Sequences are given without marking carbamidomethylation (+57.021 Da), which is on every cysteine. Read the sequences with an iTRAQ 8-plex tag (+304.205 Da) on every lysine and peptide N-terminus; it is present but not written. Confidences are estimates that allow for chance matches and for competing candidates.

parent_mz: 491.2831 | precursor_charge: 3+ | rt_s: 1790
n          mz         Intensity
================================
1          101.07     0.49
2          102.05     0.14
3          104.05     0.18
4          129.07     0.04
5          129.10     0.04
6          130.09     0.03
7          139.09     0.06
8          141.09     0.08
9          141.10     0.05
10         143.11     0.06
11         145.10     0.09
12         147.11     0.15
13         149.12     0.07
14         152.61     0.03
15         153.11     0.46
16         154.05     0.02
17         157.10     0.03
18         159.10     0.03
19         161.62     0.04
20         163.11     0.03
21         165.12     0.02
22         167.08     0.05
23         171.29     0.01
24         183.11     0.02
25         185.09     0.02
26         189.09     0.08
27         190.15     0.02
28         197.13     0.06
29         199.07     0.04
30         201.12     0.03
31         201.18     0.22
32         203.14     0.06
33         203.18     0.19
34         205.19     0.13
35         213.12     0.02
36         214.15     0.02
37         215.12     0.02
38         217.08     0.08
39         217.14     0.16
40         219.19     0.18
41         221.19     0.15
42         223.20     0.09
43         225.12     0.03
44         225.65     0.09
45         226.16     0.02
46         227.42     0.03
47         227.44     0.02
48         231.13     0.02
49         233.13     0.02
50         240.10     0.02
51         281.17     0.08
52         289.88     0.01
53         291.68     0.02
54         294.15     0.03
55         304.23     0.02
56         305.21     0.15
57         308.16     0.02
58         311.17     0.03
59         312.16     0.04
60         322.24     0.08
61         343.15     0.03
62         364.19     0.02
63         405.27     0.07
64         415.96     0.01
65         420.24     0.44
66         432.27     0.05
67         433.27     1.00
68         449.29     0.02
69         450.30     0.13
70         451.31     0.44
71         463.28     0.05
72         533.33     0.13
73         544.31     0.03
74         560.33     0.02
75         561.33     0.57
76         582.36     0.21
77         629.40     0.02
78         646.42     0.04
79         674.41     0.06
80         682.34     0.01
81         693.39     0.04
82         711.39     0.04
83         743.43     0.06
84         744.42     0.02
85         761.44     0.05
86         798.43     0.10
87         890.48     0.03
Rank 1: QQLSEMK
Conf.: high
Next best: none close
Mods: only the fixed ones
Elemental formula: C49[13C]14H110N16[15N]2O19S
Precursor mass error: -3.5 ppm
Bonds covered: 6 of 6
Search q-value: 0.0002
Precursor neutral mass: 1470.827 Da
Order taken from the database: none
Peaks accounted for:
451.31 → y1+
226.16 → y1++
582.36 → y2+
291.68 → y2++
711.39 → y3+
798.43 → y4+
433.27 → b1+
561.33 → b2+
674.41 → b3+
761.44 → b4+
890.48 → b5+
693.39 → y3-H2O+
743.43 → b4-H2O+
744.42 → b4-NH3+
405.27 → a1+
533.33 → a2+
646.42 → a3+
101.07 → Q immonium
102.05 → E immonium
104.05 → M immonium
305.21 → whole tag

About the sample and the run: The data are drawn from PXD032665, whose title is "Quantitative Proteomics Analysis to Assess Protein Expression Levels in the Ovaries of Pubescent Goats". The sample was obtained from Capra hircus. Sample conditions: strain: Anhui white goat; material: ovary; itraq mix: prepubertal and pubertal ovaries. The proteins underwent trypsin digestion. The instrument was Q Exactive HF.